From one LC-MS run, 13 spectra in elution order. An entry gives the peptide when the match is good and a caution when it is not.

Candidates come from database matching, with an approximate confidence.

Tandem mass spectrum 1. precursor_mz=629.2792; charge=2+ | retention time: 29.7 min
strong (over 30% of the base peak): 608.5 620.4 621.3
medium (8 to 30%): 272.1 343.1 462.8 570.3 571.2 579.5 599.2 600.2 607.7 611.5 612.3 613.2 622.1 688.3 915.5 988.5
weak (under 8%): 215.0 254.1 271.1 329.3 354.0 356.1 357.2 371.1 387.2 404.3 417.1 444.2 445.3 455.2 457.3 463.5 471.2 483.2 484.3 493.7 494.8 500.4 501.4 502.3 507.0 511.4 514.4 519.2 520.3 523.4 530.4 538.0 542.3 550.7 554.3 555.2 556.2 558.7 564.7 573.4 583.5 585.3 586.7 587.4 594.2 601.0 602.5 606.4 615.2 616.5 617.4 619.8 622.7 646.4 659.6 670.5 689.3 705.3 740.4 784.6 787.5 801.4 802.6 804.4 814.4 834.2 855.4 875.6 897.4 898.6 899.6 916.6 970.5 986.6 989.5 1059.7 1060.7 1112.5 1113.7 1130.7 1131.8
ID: [Carbamyl]-GGGGANLDEDGPR (prob. 90%)
Elemental formula: C48H76N18O22
Source protein: Single-stranded DNA-binding protein (BAE27_01465, A0A1E7YQP3)
Measured neutral mass: 1256.544 Da
Fragment annotation: b3 = 215.0, b4 or y2 = 272.1, y3 = 329.3, b5 = 343.1, y4 = 444.2, y5-NH3 = 556.2, b7 = 570.3, b7+i = 571.2, y5 = 573.4, y12^2 = 579.5, precursor-H2O^2 = 620.4, y6 = 688.3, y6+i = 689.3, y7 = 801.4, b9 = 814.4, y8-H2O = 897.4, y8 = 915.5, y8+i = 916.6

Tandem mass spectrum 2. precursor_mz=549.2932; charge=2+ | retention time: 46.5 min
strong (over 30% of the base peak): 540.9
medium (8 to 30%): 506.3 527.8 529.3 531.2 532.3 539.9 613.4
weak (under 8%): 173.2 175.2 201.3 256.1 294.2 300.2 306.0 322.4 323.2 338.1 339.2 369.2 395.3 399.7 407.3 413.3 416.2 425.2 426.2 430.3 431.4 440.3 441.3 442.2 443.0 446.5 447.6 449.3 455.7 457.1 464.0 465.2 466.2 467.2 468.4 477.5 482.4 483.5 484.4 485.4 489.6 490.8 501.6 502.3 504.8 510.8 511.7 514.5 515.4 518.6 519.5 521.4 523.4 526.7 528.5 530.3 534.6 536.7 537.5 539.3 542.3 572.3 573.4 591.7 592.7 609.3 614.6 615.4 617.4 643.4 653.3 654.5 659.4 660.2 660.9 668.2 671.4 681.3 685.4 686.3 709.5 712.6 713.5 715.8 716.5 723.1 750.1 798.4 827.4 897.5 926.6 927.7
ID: [Carbamyl]-KVDVFAYGR (prob. 90%)
Elemental formula: C50H76N14O14
Measured neutral mass: 1096.572 Da
Fragment annotation: b3-NH3 = 369.2, y3 = 395.3, y4 = 466.2, b4 = 485.4, y5 = 613.4, y5+i = 614.6, b6-H2O = 685.4, y7 = 827.4, y8 = 926.6, y8+i = 927.7

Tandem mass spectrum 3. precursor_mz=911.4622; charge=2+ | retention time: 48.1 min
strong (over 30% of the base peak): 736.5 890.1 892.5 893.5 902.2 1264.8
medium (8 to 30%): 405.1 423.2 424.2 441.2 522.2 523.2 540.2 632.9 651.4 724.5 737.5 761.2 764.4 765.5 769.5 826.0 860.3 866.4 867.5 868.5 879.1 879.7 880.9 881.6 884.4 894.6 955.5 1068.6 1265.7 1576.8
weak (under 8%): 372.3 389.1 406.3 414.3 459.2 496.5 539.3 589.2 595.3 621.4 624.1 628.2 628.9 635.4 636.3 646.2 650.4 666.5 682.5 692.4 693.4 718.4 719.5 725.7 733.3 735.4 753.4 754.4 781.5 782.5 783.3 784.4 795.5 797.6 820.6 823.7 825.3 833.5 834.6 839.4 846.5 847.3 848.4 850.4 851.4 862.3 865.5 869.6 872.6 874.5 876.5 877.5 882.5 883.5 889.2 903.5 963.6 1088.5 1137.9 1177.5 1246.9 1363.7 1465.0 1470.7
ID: [Carbamyl]-QGETVPVLADGHTIDAR (prob. 85%)
Elemental formula: C76H124N24O28
Source protein: Efflux transporter periplasmic adaptor subunit (BAE27_14425, A0A1E7YJA6)
Measured neutral mass: 1820.910 Da
Fragment annotation: b4-H2O = 441.2, b4 = 459.2, b5-H2O = 540.2, y12^2 = 632.9, y13^2 = 682.5, b7-H2O = 736.5, b7 = 754.4, y7 = 769.5, y16^2 = 826.0, b8-NH3 = 850.4, y8-H2O = 866.4, y8 = 884.4, precursor-H2O^2 = 902.2, y9 = 955.5, y10 = 1068.6, y12 = 1264.8, y12+i = 1265.7, y13 = 1363.7, b15 = 1576.8

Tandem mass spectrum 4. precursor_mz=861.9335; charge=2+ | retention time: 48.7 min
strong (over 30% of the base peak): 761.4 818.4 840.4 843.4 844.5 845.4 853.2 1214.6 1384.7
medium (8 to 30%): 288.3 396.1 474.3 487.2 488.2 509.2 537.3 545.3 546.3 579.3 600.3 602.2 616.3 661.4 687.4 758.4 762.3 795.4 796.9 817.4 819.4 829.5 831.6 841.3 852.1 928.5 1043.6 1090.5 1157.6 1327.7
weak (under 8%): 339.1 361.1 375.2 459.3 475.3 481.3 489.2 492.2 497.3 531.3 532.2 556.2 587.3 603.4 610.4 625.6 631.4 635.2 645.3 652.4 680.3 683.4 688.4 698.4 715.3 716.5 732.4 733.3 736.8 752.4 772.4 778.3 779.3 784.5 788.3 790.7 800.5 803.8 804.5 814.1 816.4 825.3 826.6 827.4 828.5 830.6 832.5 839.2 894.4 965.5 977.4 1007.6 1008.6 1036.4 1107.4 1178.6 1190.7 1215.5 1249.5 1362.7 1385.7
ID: [Carbamyl]-SAHGLGNDVAAAAAIGER (prob. 80%)
Measured neutral mass: 1721.852 Da
Fragment annotation: b3 = 339.1, y3 = 361.1, b4 = 396.1, y4 = 474.3, a5 = 481.3, b5 = 509.2, y5 = 545.3, y12^2 = 579.3, y6 = 616.3, a7 = 652.4, b7 = 680.3, y7 = 687.4, y7+i = 688.4, y8 = 758.4, y16^2 = 761.4, b8-NH3 = 778.3, b8 = 795.4, y17^2 = 796.9, y9 = 829.5, y9+i = 830.6, precursor-H2O^2 = 853.2, b9 = 894.4, y10 = 928.5, b10 = 965.5, b11 = 1036.4, y11 = 1043.6, b12-NH3 = 1090.5, b12 = 1107.4, y12 = 1157.6, b13 = 1178.6, y13 = 1214.6, y13+i = 1215.5, y14 = 1327.7, b15 = 1362.7, y15 = 1384.7, y15+i = 1385.7

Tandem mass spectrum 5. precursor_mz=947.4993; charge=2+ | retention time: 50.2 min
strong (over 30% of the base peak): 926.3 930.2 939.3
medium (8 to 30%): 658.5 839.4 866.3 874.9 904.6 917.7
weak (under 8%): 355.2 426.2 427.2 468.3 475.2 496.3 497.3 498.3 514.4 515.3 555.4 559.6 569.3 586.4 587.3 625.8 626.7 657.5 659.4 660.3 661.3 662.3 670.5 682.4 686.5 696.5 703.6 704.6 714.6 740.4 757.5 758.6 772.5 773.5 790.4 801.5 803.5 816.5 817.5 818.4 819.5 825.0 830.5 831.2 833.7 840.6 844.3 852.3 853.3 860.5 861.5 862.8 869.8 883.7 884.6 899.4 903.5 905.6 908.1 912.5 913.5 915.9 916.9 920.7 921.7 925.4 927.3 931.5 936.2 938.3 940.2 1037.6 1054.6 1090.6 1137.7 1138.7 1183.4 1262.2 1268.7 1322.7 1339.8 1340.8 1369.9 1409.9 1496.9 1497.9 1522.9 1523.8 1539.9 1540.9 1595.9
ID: [Carbamyl]-RVPETMPAETLASLHAK (prob. 50%)
Measured neutral mass: 1892.984 Da
Fragment annotation: y3 = 355.2, y5 = 555.4, b6-NH3 = 740.4, b6 = 757.5, b6+i = 758.6, b16^2 = 874.9, b9 = 1054.6, y13 = 1369.9, b14-NH3 = 1522.9, b14-NH3+i = 1523.8, b14 = 1539.9, b14+i = 1540.9

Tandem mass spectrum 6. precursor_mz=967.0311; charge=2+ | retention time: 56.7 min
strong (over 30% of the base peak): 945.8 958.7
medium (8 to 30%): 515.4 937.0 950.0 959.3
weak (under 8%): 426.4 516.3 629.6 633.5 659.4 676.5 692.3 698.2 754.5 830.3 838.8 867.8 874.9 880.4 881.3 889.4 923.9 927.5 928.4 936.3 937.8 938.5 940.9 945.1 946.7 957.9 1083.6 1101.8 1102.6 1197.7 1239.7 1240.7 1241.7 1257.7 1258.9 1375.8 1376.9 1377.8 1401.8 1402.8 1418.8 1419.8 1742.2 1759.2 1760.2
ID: [Carbamyl]-LTPALHPMVAATGDALRR (prob. 40%)
Measured neutral mass: 1932.048 Da
Fragment annotation: y4 = 515.4, y4+i = 516.3, b6 = 676.5, y13^2 = 698.2, y16^2 = 838.8, y17^2 = 889.4, precursor-H2O^2 = 957.9, y12-H2O = 1239.7, y12-NH3 = 1240.7, y12-NH3+i = 1241.7, y12 = 1257.7, y12+i = 1258.9, b14-NH3 = 1401.8, b14-NH3+i = 1402.8, b14 = 1418.8, b14+i = 1419.8

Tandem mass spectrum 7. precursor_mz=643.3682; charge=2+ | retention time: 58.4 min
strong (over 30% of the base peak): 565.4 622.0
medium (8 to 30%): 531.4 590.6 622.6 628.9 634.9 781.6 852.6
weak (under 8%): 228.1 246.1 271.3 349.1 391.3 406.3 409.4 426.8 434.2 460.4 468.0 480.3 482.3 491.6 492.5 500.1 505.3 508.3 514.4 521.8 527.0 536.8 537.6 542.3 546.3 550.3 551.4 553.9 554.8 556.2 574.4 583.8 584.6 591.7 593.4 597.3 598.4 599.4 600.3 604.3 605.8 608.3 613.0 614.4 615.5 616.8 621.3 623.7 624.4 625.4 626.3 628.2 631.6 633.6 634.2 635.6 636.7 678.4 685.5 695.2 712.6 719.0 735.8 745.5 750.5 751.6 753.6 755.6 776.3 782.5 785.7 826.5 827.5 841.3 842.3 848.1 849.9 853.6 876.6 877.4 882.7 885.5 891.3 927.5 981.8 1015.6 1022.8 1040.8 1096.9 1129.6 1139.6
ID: [Carbamyl]-IGGYAHIATLVK (prob. 90%)
Elemental formula: C59H96N16O16
Measured neutral mass: 1284.722 Da
Fragment annotation: b3 = 271.3, b4 = 434.2, y4 = 460.4, b5 = 505.3, y5 = 531.4, y10^2 = 536.8, y11^2 = 565.4, a6 = 614.4, y7 = 781.6, y7+i = 782.5, b8 = 826.5, b8+i = 827.5, y8 = 852.6, y8+i = 853.6, y9 = 1015.6, y11 = 1129.6, b11 = 1139.6

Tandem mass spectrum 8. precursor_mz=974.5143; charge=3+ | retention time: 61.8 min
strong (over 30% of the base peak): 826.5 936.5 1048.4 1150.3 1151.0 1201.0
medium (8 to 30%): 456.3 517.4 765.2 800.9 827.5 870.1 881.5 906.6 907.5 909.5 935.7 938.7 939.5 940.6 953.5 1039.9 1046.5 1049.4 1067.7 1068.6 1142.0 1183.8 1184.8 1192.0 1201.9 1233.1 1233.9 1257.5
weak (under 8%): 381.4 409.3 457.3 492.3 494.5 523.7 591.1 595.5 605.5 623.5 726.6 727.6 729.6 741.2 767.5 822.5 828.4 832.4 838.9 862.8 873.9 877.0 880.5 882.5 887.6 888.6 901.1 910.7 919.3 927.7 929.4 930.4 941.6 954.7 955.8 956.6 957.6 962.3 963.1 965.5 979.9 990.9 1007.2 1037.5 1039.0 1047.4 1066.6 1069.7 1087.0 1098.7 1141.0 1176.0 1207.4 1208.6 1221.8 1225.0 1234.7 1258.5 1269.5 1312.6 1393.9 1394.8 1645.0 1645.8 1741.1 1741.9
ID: DLRPMITLQDEQGQDLKLPGTDLPAR selected as M+1 (prob. 55%); else DLRPMITLQDEQGQ[Deamidated]DLKLPGTDLPAR (prob. 25%); else DLRPMITLQDEQ[Deamidated]GQDLKLPGTDLPAR (prob. 10%)
Source protein: DNA-directed RNA polymerase subunit beta' (rpoC, A0A1E7YXM4)
Measured neutral mass: 2920.521 Da (M+1 peak)
Fragment annotation under the best match: y4 = 456.3, y4+i = 457.3, y8 = 826.5, y9 = 939.5, b18^2 = 1048.4, y10 = 1067.7, b9 = 1068.6, b9+i = 1069.7, b22^2 = 1233.1, b11 = 1312.6

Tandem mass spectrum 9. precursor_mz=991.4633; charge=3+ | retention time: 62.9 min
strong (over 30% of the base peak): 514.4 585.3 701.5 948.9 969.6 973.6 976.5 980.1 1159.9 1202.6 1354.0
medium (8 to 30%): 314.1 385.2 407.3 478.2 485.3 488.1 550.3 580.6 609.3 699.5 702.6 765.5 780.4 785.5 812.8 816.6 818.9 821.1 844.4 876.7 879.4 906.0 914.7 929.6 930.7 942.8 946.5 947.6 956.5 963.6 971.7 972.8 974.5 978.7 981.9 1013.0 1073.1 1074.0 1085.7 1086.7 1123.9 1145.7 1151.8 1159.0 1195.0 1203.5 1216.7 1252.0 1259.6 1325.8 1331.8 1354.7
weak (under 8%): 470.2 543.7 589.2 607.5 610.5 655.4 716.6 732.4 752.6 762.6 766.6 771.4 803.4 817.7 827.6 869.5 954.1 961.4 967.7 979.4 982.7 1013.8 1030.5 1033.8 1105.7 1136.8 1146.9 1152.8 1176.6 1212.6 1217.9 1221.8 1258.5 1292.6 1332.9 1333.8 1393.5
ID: AGHGFN[Deamidated]AATGEYGDMFEMGVIDPTKVTR (prob. 85%)
Elemental formula: C129H194N34O43S2
Source protein: Chaperonin GroEL (groEL, A0A1E7YW66)
Measured neutral mass: 2971.368 Da
Fragment annotation: b5 = 470.2, b6 = 585.3, y6 = 701.5, y6+i = 702.6, y14-H2O^2 = 803.4, y14^2 = 812.8, y7 = 816.6, y7+i = 817.7, y8 = 929.6, y8+i = 930.7, y26^3 = 948.9, y17^2 = 980.1, y19^2 = 1073.1, y10 = 1085.7, y10+i = 1086.7, y20^2 = 1123.9, b22^2 = 1136.8, y21^2 = 1159.0, y11 = 1216.7, y11+i = 1217.9, y23^2 = 1252.0, y24^2 = 1325.8, y25^2 = 1354.0

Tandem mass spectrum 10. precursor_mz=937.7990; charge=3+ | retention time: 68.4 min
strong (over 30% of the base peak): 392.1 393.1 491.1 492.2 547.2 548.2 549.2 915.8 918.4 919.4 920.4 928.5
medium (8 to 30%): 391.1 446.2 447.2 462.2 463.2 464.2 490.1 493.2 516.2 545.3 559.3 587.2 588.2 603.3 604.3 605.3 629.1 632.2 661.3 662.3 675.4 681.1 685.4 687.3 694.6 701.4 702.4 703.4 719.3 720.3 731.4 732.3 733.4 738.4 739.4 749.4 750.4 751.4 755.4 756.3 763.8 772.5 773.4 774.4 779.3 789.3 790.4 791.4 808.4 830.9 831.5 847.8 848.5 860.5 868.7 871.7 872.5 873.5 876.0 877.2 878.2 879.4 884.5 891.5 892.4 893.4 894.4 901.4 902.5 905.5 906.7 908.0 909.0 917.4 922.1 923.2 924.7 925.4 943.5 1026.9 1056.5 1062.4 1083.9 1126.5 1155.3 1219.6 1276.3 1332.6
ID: FFQDTHTVTADFSQEIANAQGEIIK selected as M+1 (prob. 90%)
Elemental formula: C125H188N32O42
Source protein: Outer-membrane lipoprotein carrier protein (lolA, A0A1E7YSR3)
Measured neutral mass: 2810.375 Da (M+1 peak)
Fragment annotation: y5 = 559.3, y6 = 687.3, b13^2 = 749.4, y8 = 872.5, y8+i = 873.5, b15^2 = 878.2, y17^2 = 918.4, y9 = 943.5, b18^2 = 1026.9, y10 = 1056.5, b19^2 = 1062.4, b20^2 = 1126.5, b21^2 = 1155.3, b22^2 = 1219.6, b23^2 = 1276.3, b24^2 or y24^2 = 1332.6

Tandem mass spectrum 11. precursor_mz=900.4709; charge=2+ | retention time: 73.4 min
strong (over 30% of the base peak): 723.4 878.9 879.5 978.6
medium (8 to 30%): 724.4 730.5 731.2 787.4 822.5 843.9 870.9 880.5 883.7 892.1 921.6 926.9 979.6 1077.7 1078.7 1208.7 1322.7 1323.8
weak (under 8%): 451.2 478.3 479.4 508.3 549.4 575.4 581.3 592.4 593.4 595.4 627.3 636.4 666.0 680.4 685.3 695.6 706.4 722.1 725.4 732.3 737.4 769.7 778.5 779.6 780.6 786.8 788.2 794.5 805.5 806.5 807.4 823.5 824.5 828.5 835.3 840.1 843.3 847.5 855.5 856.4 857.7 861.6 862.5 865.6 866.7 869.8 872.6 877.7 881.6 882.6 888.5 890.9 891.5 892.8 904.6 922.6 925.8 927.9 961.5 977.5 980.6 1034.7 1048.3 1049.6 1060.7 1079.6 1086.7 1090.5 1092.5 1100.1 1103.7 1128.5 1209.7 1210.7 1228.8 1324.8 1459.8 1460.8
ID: [Carbamyl]-ALLHNMVVGVSQGFER (prob. 90%)
Elemental formula: C78H126N24O23S
Source protein: Large ribosomal subunit protein uL6 (rplF, A0A1E7YQT8)
Measured neutral mass: 1798.927 Da
Fragment annotation: b4 = 478.3, b4+i = 479.4, y4 = 508.3, b5 = 592.4, b5+i = 593.4, y5 = 636.4, y6 or b6 = 723.4, y13^2 = 730.5, y14^2 = 787.4, a7 = 794.5, y7 or b7 = 822.5, y8-H2O = 861.6, y8-NH3 = 862.5, y8 = 879.5, y8+i = 880.5, precursor-H2O^2 = 891.5, b8-NH3 = 904.6, b8 = 921.6, b8+i = 922.6, y9 = 978.6, y9+i = 979.6, y10 or b10 = 1077.7, y11 = 1208.7, y11+i = 1209.7, y12 = 1322.7, y12+i = 1323.8, y13 = 1459.8, y13+i = 1460.8

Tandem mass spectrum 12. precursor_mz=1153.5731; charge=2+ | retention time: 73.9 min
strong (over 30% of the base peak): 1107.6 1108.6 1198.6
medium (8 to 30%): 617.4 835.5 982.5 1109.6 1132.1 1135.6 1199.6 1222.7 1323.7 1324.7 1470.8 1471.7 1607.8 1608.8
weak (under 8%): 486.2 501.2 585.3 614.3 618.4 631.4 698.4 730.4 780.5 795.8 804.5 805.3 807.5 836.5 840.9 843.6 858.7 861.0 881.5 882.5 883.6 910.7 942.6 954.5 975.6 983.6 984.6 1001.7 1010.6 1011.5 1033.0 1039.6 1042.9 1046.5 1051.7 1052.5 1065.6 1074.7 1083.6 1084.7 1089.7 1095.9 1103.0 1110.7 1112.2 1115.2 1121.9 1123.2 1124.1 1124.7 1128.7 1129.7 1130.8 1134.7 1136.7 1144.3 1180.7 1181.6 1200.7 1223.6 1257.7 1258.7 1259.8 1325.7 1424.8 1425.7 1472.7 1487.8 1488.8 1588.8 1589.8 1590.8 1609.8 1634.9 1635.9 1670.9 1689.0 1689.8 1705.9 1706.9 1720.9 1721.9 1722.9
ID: DVAAEVLHFTDPETYPLMTR selected as M+1 (prob. 99%)
Elemental formula: C103H157N25O33S
Source protein: Uncharacterized protein (BAE27_03055, A0A1E7YQC2)
Measured neutral mass: 2305.132 Da (M+1 peak)
Fragment annotation: b5 = 486.2, b6 = 585.3, y5 = 617.4, y5+i = 618.4, b7 = 698.4, y6 = 780.5, y13^2 = 804.5, a8 = 807.5, b8 = 835.5, b8+i = 836.5, y7 = 881.5, y7+i = 882.5, a9 = 954.5, b9 = 982.5, b9+i = 983.6, y8 = 1010.6, b10-H2O = 1065.6, b10 = 1083.6, b10+i = 1084.7, y9 = 1107.6, y9+i = 1108.6, b11-H2O = 1180.7, b11-H2O+i = 1181.6, b11 = 1198.6, b11+i = 1199.6, y10 = 1222.7, y10+i = 1223.6, y11 = 1323.7, y11+i = 1324.7, b13 = 1424.8, b13+i = 1425.7, y12 = 1470.8, y12+i = 1471.7, y13 = 1607.8, y13+i = 1608.8, b15-H2O = 1670.9, b15 = 1689.0, b15+i = 1689.8, y14 = 1720.9, y14+i = 1721.9

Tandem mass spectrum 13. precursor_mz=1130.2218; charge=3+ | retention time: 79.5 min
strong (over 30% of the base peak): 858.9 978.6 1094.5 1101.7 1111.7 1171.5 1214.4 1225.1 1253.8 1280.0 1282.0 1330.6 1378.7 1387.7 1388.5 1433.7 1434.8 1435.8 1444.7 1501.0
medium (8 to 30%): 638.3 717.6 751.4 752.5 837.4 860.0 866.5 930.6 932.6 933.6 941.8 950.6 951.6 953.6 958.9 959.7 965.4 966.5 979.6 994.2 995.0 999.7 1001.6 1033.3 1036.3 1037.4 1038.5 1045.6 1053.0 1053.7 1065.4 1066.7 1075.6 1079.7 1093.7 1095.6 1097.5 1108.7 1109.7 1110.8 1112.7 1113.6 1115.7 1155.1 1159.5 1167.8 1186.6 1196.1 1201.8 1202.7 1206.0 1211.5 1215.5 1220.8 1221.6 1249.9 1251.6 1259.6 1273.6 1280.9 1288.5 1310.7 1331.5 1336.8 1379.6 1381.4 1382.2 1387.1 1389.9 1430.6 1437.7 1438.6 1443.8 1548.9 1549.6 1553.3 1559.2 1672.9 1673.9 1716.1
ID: TTGELLNTMGLAIQ[Deamidated]MHATAPDLASMQFGSQPR (prob. 80%)
Measured neutral mass: 3387.644 Da
Fragment annotation: y8 = 950.6, b19^2 = 978.6, y9 or y19^2 = 1037.4, y20^2 = 1094.5, y10 = 1108.7, y10+i = 1109.7, b12 = 1202.7, y23^2 = 1214.4, y24^2 = 1280.0, y25^2 = 1330.6, y26^2 = 1387.7, y13 = 1433.7, y13+i = 1434.8, y28^2 = 1501.0, b30^2 = 1559.2

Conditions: The analysed material came from Acidithiobacillus caldus. The sample: strain: DSM 8584; genome: GCF_000175575.2; setting: axenic continuous culture, 38 °C; medium: Mackintosh basal salt medium with 5 mM potassium tetrathionate, pH 2.0. Digestion protease: trypsin. Instrument = LTQ Orbitrap Elite; fragmentation = CID. MS2 resolution: low (0.5 m/z tolerance).